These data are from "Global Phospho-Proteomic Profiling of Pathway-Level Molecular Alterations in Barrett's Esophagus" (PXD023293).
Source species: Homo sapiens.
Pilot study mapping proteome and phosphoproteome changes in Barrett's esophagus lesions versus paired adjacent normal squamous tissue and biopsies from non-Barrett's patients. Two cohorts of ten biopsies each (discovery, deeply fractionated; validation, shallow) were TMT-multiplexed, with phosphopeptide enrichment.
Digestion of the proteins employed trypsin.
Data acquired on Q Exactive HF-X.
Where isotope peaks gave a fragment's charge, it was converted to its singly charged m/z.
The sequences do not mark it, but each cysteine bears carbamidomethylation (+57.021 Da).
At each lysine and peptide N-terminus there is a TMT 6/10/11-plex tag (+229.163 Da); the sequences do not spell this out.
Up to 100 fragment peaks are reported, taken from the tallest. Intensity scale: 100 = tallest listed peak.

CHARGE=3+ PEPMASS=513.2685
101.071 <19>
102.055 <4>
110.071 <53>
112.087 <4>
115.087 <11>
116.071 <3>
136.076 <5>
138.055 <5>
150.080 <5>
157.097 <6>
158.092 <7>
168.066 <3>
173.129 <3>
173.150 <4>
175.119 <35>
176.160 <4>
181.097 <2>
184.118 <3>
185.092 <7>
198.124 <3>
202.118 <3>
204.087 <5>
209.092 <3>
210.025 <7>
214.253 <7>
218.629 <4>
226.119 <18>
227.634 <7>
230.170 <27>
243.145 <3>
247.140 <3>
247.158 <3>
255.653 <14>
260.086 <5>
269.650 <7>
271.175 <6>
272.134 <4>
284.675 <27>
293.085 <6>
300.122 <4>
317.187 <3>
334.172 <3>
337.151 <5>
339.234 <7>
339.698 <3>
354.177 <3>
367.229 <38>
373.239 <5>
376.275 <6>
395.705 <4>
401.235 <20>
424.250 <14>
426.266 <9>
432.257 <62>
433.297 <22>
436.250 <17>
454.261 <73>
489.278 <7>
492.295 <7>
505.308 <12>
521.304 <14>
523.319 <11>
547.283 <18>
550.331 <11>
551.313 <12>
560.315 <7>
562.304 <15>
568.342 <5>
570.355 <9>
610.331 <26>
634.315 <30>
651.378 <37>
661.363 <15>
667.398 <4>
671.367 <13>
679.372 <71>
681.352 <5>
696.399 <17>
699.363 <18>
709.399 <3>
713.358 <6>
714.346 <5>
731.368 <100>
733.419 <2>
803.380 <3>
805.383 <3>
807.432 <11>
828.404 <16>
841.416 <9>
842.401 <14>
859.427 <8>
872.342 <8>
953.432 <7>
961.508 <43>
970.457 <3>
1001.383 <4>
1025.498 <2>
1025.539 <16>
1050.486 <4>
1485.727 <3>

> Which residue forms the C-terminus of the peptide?
Arginine [R].

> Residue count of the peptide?
The peptide has 12 residues.

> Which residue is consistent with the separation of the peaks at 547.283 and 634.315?
The match is serine (S): gap 87.032, residue mass 87.032.

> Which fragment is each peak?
{"immonium Q": 101.07, "immonium H": 110.07, "immonium R-17": 112.09, "int. SP-28": 157.10, "y1-17": 158.09, "y1": 175.12, "b1^2": 184.12, "int. SP": 185.09, "int. PQ-28": 198.12, "b2-18^2": 218.63, "int. PQ": 226.12, "b2^2": 227.63, "whole tag": 230.17, "int. SN[+0.9840]G": 260.09, "y2-17": 271.18, "a1": 339.23, "int. PQQ": 354.18, "b1": 367.23, "b5-17^2": 395.71, "a2": 426.27, "y4": 432.26, "b2-18": 436.25, "b2": 454.26, "a3": 523.32, "y5": 547.28, "b3": 551.31, "y6": 634.32, "a4": 651.38, "b4-18": 661.36, "b4": 679.37, "y7-18": 713.36, "y7-17": 714.35, "y7": 731.37, "b5": 807.43, "y8-18": 841.42, "y8-17": 842.40, "y8": 859.43, "y9-17": 970.46}

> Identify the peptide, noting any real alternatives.
HSPQQPSN[+0.9840]GSLR (confidence 0.99)